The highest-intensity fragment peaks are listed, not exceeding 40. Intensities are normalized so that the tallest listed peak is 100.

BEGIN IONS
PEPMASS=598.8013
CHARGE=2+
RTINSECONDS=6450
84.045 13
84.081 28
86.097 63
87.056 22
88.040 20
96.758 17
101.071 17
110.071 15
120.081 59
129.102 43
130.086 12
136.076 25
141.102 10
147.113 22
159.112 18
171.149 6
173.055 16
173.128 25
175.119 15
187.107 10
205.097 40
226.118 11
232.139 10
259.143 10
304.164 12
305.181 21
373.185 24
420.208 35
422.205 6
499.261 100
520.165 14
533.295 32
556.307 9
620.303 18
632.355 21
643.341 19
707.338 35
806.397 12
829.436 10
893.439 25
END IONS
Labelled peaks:
147.113,y1
422.205,y3
620.303,y5
707.338,y6
893.439,y8
205.097,b2
304.164,b3
129.102,y1-H2O
130.086,y1-NH3
556.307,y5-CH4SO
643.341,y6-CH4SO
829.436,y8-CH4SO
373.185,b4-H2O
84.045,imm. Q-NH3
84.081,imm. K-NH3
101.071,imm. Q
120.081,imm. F
Possible identities: {"FGVSVSPTM(+15.99)QK": "near certain, 99%"}
Modified residues: oxidation on M9
Monoisotopic mass: 1195.5907 Da
Precursor mass error: -2.2 ppm
Protein: SAP domain-containing protein (TRIADDRAFT_54088, B3RR28)
Location: 182-192
Precursor neutral mass: 1195.588 Da

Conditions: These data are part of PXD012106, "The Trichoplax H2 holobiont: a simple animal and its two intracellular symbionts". The sample was sourced from Trichoplax sp. H2. Experimental condition: material: whole animals. Digestion enzyme: trypsin. The instrument was Q Exactive, and the fragmentation method was HCD.